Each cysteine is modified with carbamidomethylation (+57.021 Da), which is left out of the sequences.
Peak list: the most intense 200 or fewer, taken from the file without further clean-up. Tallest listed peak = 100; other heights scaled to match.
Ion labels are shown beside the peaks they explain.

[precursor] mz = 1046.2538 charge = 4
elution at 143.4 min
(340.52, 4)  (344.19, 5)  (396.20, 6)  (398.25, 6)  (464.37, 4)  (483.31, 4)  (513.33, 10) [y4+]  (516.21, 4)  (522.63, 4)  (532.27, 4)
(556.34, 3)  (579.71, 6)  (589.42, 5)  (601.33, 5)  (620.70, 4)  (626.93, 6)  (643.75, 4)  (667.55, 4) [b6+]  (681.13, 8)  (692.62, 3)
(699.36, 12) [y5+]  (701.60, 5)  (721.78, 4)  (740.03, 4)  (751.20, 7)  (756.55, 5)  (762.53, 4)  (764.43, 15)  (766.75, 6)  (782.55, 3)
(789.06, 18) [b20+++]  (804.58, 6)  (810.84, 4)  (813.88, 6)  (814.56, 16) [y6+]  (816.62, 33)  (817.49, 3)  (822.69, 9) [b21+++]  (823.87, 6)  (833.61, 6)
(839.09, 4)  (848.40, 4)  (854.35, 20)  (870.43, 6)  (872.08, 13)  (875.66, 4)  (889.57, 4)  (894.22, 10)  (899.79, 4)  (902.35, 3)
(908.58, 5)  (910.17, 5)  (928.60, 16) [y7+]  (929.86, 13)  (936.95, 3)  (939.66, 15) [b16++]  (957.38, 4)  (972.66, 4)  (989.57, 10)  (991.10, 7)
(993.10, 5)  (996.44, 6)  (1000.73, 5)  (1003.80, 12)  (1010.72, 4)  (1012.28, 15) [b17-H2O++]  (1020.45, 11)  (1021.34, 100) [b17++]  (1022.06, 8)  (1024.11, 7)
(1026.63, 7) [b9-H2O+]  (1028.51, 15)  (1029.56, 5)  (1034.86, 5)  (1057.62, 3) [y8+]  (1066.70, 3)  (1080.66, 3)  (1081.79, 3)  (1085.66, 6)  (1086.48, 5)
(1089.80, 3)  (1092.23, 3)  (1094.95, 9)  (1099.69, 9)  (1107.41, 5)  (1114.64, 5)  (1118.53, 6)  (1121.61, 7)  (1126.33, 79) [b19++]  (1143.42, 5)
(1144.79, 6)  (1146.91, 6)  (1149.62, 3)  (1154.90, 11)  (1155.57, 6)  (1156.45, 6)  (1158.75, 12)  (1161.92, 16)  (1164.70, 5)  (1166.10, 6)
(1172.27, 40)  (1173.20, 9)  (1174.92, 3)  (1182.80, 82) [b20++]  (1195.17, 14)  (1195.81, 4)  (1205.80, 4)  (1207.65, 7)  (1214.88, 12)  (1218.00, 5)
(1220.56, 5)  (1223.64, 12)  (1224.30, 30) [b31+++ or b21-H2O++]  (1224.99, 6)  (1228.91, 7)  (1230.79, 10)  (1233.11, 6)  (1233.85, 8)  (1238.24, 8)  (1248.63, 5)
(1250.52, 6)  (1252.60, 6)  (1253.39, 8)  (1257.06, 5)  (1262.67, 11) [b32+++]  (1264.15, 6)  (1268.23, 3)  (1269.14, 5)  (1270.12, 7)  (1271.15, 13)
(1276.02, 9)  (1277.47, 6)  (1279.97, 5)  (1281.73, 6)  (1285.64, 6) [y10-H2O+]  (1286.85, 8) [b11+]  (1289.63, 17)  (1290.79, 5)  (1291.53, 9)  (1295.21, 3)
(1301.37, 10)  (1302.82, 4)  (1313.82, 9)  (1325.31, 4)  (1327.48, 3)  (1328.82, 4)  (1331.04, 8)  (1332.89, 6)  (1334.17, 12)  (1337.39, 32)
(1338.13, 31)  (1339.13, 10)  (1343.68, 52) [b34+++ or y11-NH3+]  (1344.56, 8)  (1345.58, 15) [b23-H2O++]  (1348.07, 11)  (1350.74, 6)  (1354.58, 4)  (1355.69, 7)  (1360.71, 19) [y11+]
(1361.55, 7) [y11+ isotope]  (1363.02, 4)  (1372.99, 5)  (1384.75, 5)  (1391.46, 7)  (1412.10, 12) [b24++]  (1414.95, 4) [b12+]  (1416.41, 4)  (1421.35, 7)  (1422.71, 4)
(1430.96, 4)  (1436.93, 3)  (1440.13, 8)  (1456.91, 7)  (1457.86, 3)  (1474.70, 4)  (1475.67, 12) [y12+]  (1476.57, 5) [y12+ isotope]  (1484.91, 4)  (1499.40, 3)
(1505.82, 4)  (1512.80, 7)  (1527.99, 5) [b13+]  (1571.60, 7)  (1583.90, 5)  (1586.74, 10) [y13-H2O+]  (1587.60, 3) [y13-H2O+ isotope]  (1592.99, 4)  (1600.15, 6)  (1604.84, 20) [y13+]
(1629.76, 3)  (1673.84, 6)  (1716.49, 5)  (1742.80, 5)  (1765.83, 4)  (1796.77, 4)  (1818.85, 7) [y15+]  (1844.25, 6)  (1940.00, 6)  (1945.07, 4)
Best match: R[+10.0083]TAAEQVDYLEQLVDK[+8.0142]YPIITIEDGMDENDWDGWK[+8.0142]
Match confidence: 0.99
Modifications: a heavy SILAC label on R1, a heavy SILAC label on K16 and a heavy SILAC label on K35
Molecular formula: C166[13C]18H275N37[15N]8O63S
Calculated mass: 4180.9786 Da
Intensity explained: 34%
Backbone bonds with an ion: 18 of 34
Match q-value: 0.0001
Protein match: Enolase (eno, A6QF85)
Organism: Staphylococcus aureus
Measured neutral mass: 4180.986 Da
Stretches of unproven order: R1-Q6, V7-E11, V14-K16, P18-I19, G25-D27, G33-K35

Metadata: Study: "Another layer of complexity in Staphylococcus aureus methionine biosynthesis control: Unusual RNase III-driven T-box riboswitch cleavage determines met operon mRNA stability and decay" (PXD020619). The biological material was derived from Staphylococcus aureus subsp. aureus str. Newman. enzyme=trypsin. Fragmentation method: CID. Fragments were measured at unit resolution, so match them within 0.5 m/z.